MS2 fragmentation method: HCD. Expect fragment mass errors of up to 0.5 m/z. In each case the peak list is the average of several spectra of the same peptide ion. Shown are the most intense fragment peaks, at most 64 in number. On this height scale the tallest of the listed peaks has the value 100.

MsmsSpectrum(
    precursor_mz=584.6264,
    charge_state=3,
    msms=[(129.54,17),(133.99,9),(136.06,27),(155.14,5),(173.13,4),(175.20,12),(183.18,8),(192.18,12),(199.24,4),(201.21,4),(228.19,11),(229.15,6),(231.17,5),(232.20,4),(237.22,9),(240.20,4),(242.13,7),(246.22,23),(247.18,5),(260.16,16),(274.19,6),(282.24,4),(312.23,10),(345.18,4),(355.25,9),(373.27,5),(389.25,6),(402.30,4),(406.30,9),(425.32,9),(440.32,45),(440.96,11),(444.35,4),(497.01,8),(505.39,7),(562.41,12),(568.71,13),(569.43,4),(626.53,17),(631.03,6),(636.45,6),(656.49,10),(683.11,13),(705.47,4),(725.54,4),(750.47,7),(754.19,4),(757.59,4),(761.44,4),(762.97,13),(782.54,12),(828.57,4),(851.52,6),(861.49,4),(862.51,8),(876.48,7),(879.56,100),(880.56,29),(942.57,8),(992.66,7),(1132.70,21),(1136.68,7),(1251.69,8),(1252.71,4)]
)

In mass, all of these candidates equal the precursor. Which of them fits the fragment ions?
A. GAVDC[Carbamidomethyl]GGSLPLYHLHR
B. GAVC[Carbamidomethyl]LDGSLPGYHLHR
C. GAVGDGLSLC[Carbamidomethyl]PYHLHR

It's B: GAVC[Carbamidomethyl]LDGSLPGYHLHR.

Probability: 99%
Assignments:
y(1): 175.20
y(2): 312.23
y(3): 425.32
y(4): 562.41
y(5): 725.54
y(6): 782.54
y(7): 879.56
y(7)^2: 440.32
y(8): 992.66
y(8)^2: 497.01
y(10): 1136.68
y(10)^2: 568.71
y(11): 1251.69
y(11)^2: 626.53
y(12)^2: 683.11
y(13)^2: 762.97
b(3): 228.19
y(7)-H2O: 861.49
y(7)-NH3: 862.51
b(11)-H2O^2: 505.39
a(10): 942.57
immonium Y: 136.06
y(7)+i: 880.56
y(11)+i: 1252.71